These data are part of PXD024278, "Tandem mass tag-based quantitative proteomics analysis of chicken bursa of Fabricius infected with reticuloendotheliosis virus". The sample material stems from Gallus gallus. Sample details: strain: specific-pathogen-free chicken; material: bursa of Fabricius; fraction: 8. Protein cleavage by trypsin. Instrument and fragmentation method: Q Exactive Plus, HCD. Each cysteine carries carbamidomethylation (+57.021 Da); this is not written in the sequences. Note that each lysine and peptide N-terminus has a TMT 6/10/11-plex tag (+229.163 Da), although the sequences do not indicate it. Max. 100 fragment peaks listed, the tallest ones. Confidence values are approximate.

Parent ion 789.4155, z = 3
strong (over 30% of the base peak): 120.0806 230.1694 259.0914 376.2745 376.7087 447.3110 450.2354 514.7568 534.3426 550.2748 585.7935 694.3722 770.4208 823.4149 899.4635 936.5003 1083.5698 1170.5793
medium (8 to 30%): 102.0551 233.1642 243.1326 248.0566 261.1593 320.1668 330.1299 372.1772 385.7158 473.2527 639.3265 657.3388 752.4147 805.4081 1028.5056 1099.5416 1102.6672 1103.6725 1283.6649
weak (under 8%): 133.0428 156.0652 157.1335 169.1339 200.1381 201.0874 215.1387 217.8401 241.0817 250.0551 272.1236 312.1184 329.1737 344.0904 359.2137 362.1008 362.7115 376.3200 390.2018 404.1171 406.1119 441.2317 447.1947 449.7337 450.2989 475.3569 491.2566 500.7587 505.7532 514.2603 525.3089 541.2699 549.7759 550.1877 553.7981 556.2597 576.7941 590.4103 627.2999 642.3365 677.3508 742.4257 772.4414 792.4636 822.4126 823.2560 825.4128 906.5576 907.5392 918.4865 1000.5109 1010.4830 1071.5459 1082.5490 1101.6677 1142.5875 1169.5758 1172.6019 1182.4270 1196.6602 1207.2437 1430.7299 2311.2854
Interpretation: ENPSLEEAALFIECSAK (firm)
Modifications: only the fixed ones; Molecular formula: C98[13C]8H170N22[15N]2O34S; Calculated monoisotopic mass: 2365.2241 Da; Precursor mass error: +0.2 ppm; Share of listed intensity explained: 62%; Bonds covered: 15 of 16; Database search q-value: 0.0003; Organism: Gallus gallus; Order not shown by the fragments: P3-S4
Annotated peaks: 102.0551 [E immonium], 120.0806 [F immonium], 133.0428 [C(cam) immonium], 201.0874 [internal EA], 215.1387 [internal LE-CO], 230.1694 [cleaved tag], 233.1642 [internal LF-CO], 241.0817 [internal EE-H2O], 243.1326 [internal LE], 259.0914 [internal EE], 261.1593 [internal LF], 272.1236 [internal EAA], 312.1184 [internal EEA-H2O], 330.1299 [internal EEA], 359.2137 [b1+], 372.1772 [internal LEE], 376.2745 [y1+], 390.2018 [internal FIE], 447.3110 [y2+], 473.2527 [b2+], 534.3426 [y3+], 556.2597 [internal PSLEE], 627.2999 [internal PSLEEA], 639.3265 [b4-H2O+], 657.3388 [b4+], 677.3508 [y4-NH3+], 694.3722 [y4+], 742.4257 [a5+], 752.4147 [b5-H2O+], 770.4208 [b5+], 805.4081 [y5-H2O+], 823.4149 [y5+], 899.4635 [b6+], 918.4865 [y6-H2O+], 936.5003 [y6+], 1000.5109 [a7+], 1028.5056 [b7+], 1071.5459 [a8+], 1083.5698 [y7+], 1099.5416 [b8+], 1142.5875 [a9+], 1170.5793 [b9+], 1196.6602 [y8+], 1283.6649 [b10+], 1430.7299 [b11+]